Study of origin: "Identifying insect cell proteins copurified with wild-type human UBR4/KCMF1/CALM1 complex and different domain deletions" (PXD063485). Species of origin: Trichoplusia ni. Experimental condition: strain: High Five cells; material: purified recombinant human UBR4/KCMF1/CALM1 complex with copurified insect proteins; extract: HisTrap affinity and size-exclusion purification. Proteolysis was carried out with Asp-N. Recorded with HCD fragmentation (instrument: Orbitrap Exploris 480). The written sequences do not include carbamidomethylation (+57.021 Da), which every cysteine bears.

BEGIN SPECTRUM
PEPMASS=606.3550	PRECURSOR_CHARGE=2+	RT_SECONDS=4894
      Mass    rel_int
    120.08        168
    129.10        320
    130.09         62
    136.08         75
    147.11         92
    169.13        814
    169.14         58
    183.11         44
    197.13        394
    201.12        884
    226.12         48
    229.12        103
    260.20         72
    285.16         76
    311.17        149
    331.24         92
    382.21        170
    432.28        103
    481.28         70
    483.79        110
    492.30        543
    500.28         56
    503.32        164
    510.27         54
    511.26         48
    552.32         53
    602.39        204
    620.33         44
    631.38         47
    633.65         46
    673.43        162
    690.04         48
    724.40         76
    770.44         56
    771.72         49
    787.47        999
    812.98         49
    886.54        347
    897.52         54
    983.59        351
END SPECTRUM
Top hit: DIPVNAVATALK 99%
Modified residues: none; Chemical formula: C54H94N14O17; Explained intensity: 87%; Backbone bonds with an ion: 10 of 11; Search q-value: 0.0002; Neutral mass: 1210.695 Da; Residues the ladder does not order: D1-I2
Peaks accounted for:
- 129.10: y1-H2O
- 130.09: y1-NH3
- 147.11: y1
- 169.13: int PV-CO
- 197.13: int PV
- 201.12: a2
- 229.12: b2
- 260.20: y2
- 285.16: int VNA
- 311.17: int PVN
- 331.24: y3
- 382.21: int PVNA
- 432.28: y4
- 481.28: int PVNAV
- 483.79: y10-NH3++
- 492.30: y10++
- 503.32: y5
- 552.32: int PVNAVA
- 602.39: y6
- 673.43: y7
- 770.44: y8-NH3
- 787.47: y8
- 886.54: y9
- 983.59: y10